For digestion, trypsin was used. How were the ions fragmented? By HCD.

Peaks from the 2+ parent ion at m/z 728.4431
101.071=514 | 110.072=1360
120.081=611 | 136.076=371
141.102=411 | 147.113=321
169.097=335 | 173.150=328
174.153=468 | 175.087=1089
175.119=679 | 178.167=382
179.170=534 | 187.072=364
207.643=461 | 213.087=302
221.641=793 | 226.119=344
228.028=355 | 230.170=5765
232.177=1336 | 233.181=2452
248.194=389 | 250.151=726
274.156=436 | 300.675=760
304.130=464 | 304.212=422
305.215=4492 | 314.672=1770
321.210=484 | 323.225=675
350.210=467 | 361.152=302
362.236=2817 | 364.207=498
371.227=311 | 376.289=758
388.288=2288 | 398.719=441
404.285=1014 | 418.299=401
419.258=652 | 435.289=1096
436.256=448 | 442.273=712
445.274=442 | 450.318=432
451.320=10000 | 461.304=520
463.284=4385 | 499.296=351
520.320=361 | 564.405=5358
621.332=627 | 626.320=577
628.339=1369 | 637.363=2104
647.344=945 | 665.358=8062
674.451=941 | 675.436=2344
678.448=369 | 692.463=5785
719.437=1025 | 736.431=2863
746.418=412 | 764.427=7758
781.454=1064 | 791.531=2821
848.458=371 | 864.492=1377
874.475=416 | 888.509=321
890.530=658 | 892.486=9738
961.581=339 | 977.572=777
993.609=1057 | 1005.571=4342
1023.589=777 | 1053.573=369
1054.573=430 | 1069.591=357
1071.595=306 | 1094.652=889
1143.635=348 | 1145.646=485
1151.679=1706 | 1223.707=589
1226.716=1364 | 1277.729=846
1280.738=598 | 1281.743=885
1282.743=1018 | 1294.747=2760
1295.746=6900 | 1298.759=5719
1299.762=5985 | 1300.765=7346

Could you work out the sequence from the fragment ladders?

A precursor at m/z 728.4431 with charge 2+ means a neutral mass of 1454.872 Da.

Start at 19.018 (water plus a proton) and follow the y series from the C-terminus:
y1 451.320: +432.302 = K(+304.21)
y2 564.405: +113.085 = L/I
y3 692.463: +128.058 = Q
y4 791.531: +99.068 = V
y 993.609: +202.078 = tentatively A + M, or D + S, or T + T, order unknown
y 1094.652: +101.043 = T
The last y ion falls 361.23 short of MH+, which corresponds to G with the terminal +304.21

The b ladder begins at 1.007 (a proton) and is read from the N-terminus:
b1 362.236: +361.229 = G with the terminal +304.21
b2 463.284: +101.048 = T
b 665.358: +202.074 = tentatively A + M, or D + S, order unknown
b 764.427: +99.069 = V
b 892.486: +128.059 = Q
b 1005.571: +113.085 = L/I
Gap between the last b ion and the whole peptide (MH+, less water): 432.30 = K(+304.21)

Result: [TMTpro]-GT(202.074 Da)VQLK[TMTpro], incomplete where a mass is shown. Any L could be I.

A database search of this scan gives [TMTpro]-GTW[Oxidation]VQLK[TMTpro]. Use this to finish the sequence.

202.074: W[Oxidation], 202.074 by calculation
Calculated mass 1454.874 Da; observed 1454.872 Da.

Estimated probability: 90%
Ions assigned:
101.07,imm(Q)
304.13,int. TW[Oxidation]
305.22,whole tag
362.24,b1
435.29,a2
445.27,b2-H2O
451.32,y1
463.28,b2
564.41,y2
637.36,a3
647.34,b3-H2O
665.36,b3
674.45,y3-H2O
675.44,y3-NH3
692.46,y3
719.44,precursor-H2O++
736.43,a4
746.42,b4-H2O
764.43,b4
791.53,y4
864.49,a5
874.48,b5-H2O
892.49,b5
977.57,a6
993.61,y5
1005.57,b6
1094.65,y6